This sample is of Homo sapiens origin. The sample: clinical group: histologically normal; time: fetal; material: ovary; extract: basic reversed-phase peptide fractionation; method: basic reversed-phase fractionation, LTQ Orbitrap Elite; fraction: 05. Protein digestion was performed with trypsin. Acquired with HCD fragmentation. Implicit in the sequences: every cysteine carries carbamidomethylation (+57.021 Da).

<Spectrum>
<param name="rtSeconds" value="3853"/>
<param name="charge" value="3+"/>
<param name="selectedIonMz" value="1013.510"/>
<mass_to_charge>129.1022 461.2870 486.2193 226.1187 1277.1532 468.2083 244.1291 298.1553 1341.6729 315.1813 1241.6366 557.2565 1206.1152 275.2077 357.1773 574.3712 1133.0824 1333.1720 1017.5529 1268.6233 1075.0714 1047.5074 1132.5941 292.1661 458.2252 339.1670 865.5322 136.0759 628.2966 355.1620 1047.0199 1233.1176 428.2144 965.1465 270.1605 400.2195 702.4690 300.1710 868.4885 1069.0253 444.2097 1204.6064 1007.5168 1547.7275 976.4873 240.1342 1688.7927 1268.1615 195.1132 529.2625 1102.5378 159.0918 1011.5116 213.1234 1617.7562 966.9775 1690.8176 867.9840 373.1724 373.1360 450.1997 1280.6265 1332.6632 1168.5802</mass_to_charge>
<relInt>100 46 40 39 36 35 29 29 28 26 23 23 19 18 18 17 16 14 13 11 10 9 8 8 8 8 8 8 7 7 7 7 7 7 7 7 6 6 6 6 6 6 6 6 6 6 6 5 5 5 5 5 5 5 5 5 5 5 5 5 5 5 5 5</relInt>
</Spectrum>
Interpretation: [+42.0106]-ADKEAAFDDAVEERVINEEYKIWKK 98%
PTMs: acetylation on the N-terminus
Chemical formula: C136H208N34O45
Calculated monoisotopic mass: 3037.5033 Da
Precursor neutral mass: 3037.508 Da
Ion assignments: 129.1022 (y1-H2O); 136.0759 (immonium Y); 159.0918 (immonium W); 244.1291 (DK internal); 275.2077 (y2); 292.1661 (YK internal); 300.1710 (IW internal); 315.1813 (WK internal); 339.1670 (b3-H2O); 355.1620 (DKE-H2O internal); 357.1773 (b3); 373.1360 (NEE internal); 373.1724 (DKE internal); 400.2195 (KEAA internal); 444.2097 (DKEA internal); 458.2252 (a4); 461.2870 (y3); 468.2083 (b4-H2O); 486.2193 (b4); 529.2625 (a5); 557.2565 (b5); 574.3712 (y4); 628.2966 (b6); 702.4690 (y5); 865.5322 (y6); 867.9840 (y13++); 868.4885 (y13++ isotope); 1017.5529 (y16++); 1075.0714 (y17++); 1206.1152 (y19++); 1233.1176 (y20-NH3++); 1241.6366 (y20++); 1277.1532 (y21++); 1280.6265 (b22-H2O++); 1332.6632 (y22-H2O++); 1333.1720 (y22-NH3++); 1341.6729 (y22++); 1688.7927 (b15)